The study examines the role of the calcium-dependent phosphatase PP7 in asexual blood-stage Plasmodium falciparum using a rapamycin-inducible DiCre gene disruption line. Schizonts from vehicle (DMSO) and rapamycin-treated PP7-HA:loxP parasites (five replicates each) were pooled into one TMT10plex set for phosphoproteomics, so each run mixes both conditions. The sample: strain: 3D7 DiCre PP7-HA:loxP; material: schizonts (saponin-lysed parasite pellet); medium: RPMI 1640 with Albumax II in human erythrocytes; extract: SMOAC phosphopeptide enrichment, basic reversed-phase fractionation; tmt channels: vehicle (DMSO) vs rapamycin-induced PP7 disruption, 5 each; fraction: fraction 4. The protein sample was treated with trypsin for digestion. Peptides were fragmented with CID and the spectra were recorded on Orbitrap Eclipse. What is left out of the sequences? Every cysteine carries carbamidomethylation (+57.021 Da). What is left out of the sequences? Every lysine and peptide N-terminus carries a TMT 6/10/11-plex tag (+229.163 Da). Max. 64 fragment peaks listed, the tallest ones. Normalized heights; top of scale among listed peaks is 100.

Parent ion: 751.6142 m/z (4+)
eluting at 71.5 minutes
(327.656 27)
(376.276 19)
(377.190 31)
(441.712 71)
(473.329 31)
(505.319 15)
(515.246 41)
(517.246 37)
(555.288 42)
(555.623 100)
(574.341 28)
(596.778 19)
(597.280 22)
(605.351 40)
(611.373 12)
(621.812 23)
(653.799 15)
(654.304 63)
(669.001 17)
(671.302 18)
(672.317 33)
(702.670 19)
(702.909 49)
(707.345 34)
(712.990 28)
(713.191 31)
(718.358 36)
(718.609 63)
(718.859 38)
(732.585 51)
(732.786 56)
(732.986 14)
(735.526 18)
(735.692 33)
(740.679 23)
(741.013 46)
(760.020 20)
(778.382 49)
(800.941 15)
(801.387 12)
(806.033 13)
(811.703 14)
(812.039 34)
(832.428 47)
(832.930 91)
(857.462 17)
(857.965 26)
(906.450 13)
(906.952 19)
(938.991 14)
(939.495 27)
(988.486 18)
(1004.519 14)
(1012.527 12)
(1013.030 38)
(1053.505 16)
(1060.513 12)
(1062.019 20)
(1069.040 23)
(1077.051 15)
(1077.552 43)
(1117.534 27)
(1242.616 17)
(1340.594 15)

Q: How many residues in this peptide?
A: The peptide is 19 residues long.

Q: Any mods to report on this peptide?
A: Yes (phosphorylation on S17).

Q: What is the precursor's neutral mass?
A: Computed: 3002.428 Da. Method: (m/z − 1.00728) × 4.

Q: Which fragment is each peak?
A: y1 376.276 | y2 505.319 | y3 672.317 | y9 1340.594 | y11++ 906.450 | b3 517.246 | b4 654.304 | b4++ 327.656 | b5++ 377.190 | b6++ 441.712 | b7++ 515.246 | b8++ 596.778 | b9++ 653.799 | b10++ 832.428 | b10+++ 555.288 | y3-H3PO4 574.341 | y9-H3PO4 1242.616 | y9-H3PO4++ 621.812 | y11-H3PO4++ 857.462 | y12-H3PO4++ 938.991 | y13-H3PO4++ 1012.527 | y14-H3PO4++ 1077.051 | y14-NH3++ 1117.534 | b8++ M+1 597.280 | b10++ M+1 832.930 | y11-H3PO4++ M+1 857.965 | y11++ M+1 906.952 | y12-H3PO4++ M+1 939.495

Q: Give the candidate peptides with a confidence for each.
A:
1. DGDHVEFYNKPNEDNVS[Phospho]EK | 99%